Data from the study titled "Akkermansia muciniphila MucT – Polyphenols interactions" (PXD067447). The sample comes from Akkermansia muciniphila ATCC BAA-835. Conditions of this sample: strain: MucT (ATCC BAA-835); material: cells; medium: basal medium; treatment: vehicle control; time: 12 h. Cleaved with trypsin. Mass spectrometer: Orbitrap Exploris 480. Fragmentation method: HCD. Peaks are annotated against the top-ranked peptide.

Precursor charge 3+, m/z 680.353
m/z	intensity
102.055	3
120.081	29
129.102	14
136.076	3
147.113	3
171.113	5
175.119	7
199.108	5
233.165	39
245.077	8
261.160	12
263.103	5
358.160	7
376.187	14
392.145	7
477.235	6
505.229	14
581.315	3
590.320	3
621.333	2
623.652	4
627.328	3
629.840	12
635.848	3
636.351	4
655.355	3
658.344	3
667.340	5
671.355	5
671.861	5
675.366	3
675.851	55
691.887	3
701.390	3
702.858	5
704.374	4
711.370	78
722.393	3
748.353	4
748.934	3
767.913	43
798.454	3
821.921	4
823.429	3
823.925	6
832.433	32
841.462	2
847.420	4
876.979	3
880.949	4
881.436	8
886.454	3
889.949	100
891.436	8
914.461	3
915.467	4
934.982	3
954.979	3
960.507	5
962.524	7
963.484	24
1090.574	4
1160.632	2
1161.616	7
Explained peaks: 102.06 imm E | 120.08 imm F | 136.08 imm Y | 175.12 y1 | 233.17 a2 | 245.08 internal DE | 261.16 b2 | 263.10 internal FD | 358.16 internal DEI | 376.19 b3 | 392.15 internal FDE | 477.24 a4 | 505.23 b4 | 627.33 y11(2+) | 667.34 y12-17(2+) | 675.85 y12(2+) | 702.86 y13-17(2+) | 711.37 y13(2+) | 767.91 y14(2+) | 823.43 y15-18(2+) | 823.93 y15-17(2+) | 832.43 y15(2+) | 880.95 y16-18(2+) | 881.44 y16-17(2+) | 889.95 y16(2+) | 963.48 y17(2+)
Call: LFDEIAPLCAERKGGYTR - 0.90
Molecular formula: C90H143N25O27S | Matched intensity: 76% | Backbone bonds with an ion: 8 of 17 | Protein match: Large ribosomal subunit protein bL17 (rplQ, B2UL54) | Location: 79-96 | Organism: Akkermansia muciniphila | Order not fixed by the main ion series: L8-T17